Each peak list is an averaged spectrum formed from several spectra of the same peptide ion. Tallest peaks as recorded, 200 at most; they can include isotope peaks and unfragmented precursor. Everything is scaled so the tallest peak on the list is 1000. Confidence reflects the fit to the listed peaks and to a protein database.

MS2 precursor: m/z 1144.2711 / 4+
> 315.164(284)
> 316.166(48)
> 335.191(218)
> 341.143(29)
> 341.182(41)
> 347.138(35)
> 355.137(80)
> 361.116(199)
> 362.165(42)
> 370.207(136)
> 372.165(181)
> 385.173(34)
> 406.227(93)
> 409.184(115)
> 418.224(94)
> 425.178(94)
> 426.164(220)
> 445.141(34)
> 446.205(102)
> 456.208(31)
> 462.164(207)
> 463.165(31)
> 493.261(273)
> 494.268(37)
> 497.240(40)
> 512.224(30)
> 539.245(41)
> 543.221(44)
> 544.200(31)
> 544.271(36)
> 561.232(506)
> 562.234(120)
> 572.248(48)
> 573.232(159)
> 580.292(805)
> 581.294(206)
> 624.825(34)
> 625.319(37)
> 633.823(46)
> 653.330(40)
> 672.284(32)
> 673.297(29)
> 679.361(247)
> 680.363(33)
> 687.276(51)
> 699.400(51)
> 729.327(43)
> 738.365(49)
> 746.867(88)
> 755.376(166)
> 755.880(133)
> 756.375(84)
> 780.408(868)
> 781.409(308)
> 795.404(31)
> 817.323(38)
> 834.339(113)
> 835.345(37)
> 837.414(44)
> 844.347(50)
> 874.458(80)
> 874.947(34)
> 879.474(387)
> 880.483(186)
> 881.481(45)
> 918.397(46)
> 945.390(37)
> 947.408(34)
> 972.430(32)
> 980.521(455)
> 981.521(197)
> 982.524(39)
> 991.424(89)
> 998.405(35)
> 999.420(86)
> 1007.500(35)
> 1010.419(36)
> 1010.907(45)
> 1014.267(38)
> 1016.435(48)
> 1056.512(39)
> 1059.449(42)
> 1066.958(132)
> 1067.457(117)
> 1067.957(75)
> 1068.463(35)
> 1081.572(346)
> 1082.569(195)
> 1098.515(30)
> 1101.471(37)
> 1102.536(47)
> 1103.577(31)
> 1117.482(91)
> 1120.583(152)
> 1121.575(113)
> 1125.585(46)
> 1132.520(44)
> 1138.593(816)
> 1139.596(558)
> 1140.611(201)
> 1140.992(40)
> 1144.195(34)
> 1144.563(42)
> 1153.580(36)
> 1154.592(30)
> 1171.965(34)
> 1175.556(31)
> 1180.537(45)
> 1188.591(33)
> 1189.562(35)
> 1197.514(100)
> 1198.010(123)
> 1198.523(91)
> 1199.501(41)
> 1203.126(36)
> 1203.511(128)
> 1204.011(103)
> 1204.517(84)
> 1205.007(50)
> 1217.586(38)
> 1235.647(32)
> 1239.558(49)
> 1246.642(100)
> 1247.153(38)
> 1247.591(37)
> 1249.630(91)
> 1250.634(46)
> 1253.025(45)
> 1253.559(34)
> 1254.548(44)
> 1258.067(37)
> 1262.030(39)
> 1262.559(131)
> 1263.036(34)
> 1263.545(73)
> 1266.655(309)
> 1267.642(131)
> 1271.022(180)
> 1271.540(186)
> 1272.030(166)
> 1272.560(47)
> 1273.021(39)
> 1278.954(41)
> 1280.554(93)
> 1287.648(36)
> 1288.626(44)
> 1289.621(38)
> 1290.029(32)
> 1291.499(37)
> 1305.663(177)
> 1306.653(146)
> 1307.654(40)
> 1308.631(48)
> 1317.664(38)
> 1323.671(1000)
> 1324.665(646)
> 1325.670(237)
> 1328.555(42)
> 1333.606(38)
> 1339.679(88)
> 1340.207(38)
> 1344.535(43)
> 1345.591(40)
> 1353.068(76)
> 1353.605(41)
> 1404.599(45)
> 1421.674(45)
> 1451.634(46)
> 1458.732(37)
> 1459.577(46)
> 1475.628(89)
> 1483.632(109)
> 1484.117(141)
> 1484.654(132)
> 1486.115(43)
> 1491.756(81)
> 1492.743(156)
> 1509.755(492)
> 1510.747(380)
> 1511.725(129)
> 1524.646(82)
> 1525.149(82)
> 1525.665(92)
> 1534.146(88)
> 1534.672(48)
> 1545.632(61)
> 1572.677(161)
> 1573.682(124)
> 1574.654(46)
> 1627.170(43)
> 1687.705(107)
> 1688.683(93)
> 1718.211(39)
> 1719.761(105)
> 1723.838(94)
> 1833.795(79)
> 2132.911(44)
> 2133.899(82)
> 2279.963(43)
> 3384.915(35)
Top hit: VTNMDPADTATYYCARDMIFNFYFDVWGQGTTVTVSSASTK - 0.99
Molecular formula: C203H297N49O66S3
Theoretical neutral mass: 4573.0552 Da
Explained intensity: 74%
Cleavages seen: 29 of 40
Ions assigned: 1323.671 -> y14 | 780.408 -> y8 | 1138.593 -> y12 | 580.292 -> y6 | 1324.665 -> y14 M+1 | 1139.596 -> y12 M+1 | 561.232 -> b5 | 1509.755 -> y15 | 980.521 -> y10 | 879.474 -> y9 | 1510.747 -> y15 M+1 | 1081.572 -> y11 | 1266.655 -> y13 | 781.409 -> y8 M+1 | 315.164 -> b3 | 493.261 -> y5 | 679.361 -> y7 | 1325.670 -> y14 M+2 | 426.164 -> internal YFD | 335.191 -> y3 | 462.164 -> internal TNMD | 581.294 -> y6 M+1 | 1140.611 -> y12 M+2 | 361.116 -> internal NMD | 981.521 -> y10 M+1 | 1082.569 -> y11 M+1 | 880.483 -> y9 M+1 | 1271.540 -> b22 2+ M+1 | 372.165 -> internal WGQ | 1271.022 -> b22 2+ | 1305.663 -> y14-H2O | 1272.030 -> b22 2+ M+2 | 755.376 -> y15 2+ | 573.232 -> internal FYFD | 1492.743 -> y15-NH3 | 1120.583 -> y12-H2O | 1306.653 -> y14-H2O M+1 | 1484.117 -> b25 2+ M+1 | 755.880 -> y15 2+ M+1 | 1066.958 -> b19 2+ | 1267.642 -> y13 M+1 | 1198.010 -> b21 2+ M+1 | 562.234 -> b5 M+1 | 1067.457 -> b19 2+ M+1 | 409.184 -> internal FNF | 1121.575 -> y12-H2O M+1 | 1483.632 -> b25 2+ | 446.205 -> b4 | 1197.514 -> b21 2+ | 425.178 -> internal NFY | 1723.838 -> y17 | 406.227 -> y4 | 1280.554 -> b12 | 1525.665 -> b26-NH3 2+ M+2 | 1249.630 -> y13-NH3 | 1198.523 -> b21 2+ M+2 | 1117.482 -> b11 | 746.867 -> y15-NH3 2+ | 999.420 -> b10-NH3 | 756.375 -> y15 2+ M+2 | 1524.646 -> b26-NH3 2+ | 2133.899 -> b19 M+1 | 1525.149 -> b26-NH3 2+ M+1 | 1491.756 -> y15-H2O | 1067.957 -> b19 2+ M+2 | 844.347 -> b8 | 572.248 -> internal FNFY | 316.166 -> b3 M+1 | 1016.435 -> b10 | 1250.634 -> y13-NH3 M+1 | 633.823 -> y13 2+ | 1010.907 -> b18 2+ M+1 | 881.481 -> y9 M+2 | 2132.911 -> b19 | 543.221 -> b5-H2O | 2279.963 -> b20 | 729.327 -> b7 | 362.165 -> internal FDV | 1307.654 -> y14-H2O M+2 | 653.330 -> y14-H2O 2+ | 982.524 -> y10 M+2 | 1262.030 -> b22-H2O 2+ | 625.319 -> y13-NH3 2+ | 945.390 -> b9 | 494.268 -> y5 M+1 | 1010.419 -> b18 2+ | 1068.463 -> b19 2+ M+3 | 347.138 -> internal TNM | 998.405 -> b10-H2O | 624.825 -> y13-H2O 2+ | 385.173 -> internal PADT | 680.363 -> y7 M+1 | 544.200 -> b5-NH3 | 463.165 -> internal TNMD M+1 | 456.208 -> internal PADTA

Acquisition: Ions fragmented via HCD.